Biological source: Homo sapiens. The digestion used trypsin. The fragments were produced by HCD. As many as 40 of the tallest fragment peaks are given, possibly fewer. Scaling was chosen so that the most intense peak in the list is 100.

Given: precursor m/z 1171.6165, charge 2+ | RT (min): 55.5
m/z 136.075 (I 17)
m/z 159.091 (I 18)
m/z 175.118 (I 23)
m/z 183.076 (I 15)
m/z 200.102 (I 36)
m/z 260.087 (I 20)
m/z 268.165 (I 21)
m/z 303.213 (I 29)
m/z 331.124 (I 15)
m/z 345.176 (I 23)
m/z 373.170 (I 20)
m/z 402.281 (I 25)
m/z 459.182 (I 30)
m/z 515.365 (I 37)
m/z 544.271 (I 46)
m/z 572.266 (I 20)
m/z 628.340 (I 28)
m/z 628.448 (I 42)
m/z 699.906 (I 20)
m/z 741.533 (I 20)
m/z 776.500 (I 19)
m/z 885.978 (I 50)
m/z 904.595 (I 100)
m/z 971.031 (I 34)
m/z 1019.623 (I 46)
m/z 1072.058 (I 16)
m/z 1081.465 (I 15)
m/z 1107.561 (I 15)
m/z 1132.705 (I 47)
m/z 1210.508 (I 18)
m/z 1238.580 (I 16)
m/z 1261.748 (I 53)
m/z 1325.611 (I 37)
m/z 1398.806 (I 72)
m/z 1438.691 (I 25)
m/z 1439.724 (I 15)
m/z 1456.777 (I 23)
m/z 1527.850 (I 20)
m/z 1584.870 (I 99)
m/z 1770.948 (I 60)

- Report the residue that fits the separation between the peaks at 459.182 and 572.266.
  Difference 113.084, in line with leucine or isoleucine (L/I) (residue mass 113.084).

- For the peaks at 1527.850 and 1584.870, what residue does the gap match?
  The two peaks differ by 57.020; this matches glycine (G), residue mass 57.021.

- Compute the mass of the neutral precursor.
  (m/z − 1.00728) × 2 = 2341.218 Da.

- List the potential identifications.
  AQSDGIWGEHEIDYILLVRK [almost certain, 99%]

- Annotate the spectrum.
  303.213 [y2] | 402.281 [y3] | 515.365 [y4] | 628.448 [y5] | 741.533 [y6] | 904.595 [y7] | 1019.623 [y8] | 1132.705 [y9] | 1261.748 [y10] | 1398.806 [y11] | 699.906 [y11^2] | 1527.850 [y12] | 1584.870 [y13] | 1770.948 [y14] | 885.978 [y14^2] | 971.031 [y16^2] | 1072.058 [y18^2] | 200.102 [b2] | 459.182 [b5] | 572.266 [b6] | 1081.465 [b10] | 1210.508 [b11] | 183.076 [b2-NH3] | 544.271 [a6] | 260.087 [internal SDG] | 331.124 [internal QSD] | 373.170 [internal SDGI] | 136.075 [imm. Y] | 159.091 [imm. W]

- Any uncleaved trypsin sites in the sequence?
  1 found, after R19.